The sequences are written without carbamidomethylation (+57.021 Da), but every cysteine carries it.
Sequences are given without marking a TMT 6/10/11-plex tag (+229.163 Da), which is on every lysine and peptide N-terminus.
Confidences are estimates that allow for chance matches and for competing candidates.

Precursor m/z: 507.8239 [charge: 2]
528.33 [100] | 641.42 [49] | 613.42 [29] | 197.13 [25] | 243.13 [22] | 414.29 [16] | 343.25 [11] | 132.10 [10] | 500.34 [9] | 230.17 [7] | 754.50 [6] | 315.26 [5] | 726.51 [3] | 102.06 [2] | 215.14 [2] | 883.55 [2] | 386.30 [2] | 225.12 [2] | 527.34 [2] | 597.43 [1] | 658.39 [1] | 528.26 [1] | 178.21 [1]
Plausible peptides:
* LANLIEI - favoured
* LANILEL - outside chance
Peaks accounted for, assuming the first:
528.33 [100] "b3" | 641.42 [49] "b4" | 613.42 [29] "a4" | 197.13 [25] "?" | 243.13 [22] "y2-H2O" | 414.29 [16] "b2" | 343.25 [11] "b1" | 132.10 [10] "y1" | 500.34 [9] "a3" | 230.17 [7] "intact tag" | 754.50 [6] "b5" | 315.26 [5] "a1" | 726.51 [3] "a5" | 102.06 [2] "immonium E" | 215.14 [2] "?" | 883.55 [2] "b6" | 386.30 [2] "a2" | 225.12 [2] "?" | 527.34 [2] "?" | 597.43 [1] "?" | 658.39 [1] "?" | 528.26 [1] "?" | 178.21 [1] "?"

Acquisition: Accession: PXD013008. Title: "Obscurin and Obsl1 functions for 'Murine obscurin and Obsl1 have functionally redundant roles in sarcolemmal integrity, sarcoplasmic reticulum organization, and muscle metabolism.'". The sample under study is from Mus musculus. Sample conditions: run type: fraction series; material: soleus muscle. Digest: trypsin. MS/MS on LTQ Orbitrap Elite, fragmentation by HCD.